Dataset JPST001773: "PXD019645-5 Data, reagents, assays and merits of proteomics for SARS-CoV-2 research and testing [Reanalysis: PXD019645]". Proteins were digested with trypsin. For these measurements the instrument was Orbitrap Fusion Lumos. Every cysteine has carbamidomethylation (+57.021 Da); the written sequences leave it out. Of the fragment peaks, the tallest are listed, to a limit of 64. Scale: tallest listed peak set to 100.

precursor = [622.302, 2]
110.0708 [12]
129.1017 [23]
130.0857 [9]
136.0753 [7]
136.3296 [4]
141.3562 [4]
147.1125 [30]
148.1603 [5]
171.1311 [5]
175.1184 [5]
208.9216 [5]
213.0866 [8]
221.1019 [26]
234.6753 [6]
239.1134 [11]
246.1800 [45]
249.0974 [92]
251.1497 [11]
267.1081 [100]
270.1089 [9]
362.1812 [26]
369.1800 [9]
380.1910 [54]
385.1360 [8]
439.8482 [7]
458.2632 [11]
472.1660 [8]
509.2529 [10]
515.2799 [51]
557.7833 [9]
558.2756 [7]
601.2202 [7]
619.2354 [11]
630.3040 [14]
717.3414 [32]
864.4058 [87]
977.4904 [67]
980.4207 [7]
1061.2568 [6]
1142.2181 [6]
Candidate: EHLFSDGPDVK, 99%
Modifications: none; Explained intensity: 84%; Cleavages seen: 9 of 10; Order taken from the database: P8-D9
Peak labels: y1 (147.1125), y2 (246.1800), y4 (458.2632), y5 (515.2799), y6 (630.3040), y7 (717.3414), y8 (864.4058), y9 (977.4904), y10^2+ (557.7833), b2 (267.1081), b3 (380.1910), y1-18 (129.1017), y1-17 (130.0857), b2-18 (249.0974), b3-18 (362.1812), b4-18 (509.2529), a2 (239.1134), int PD (213.0866), int HL (251.1497), int DGP (270.1089), int DGPD (385.1360), imm H (110.0708)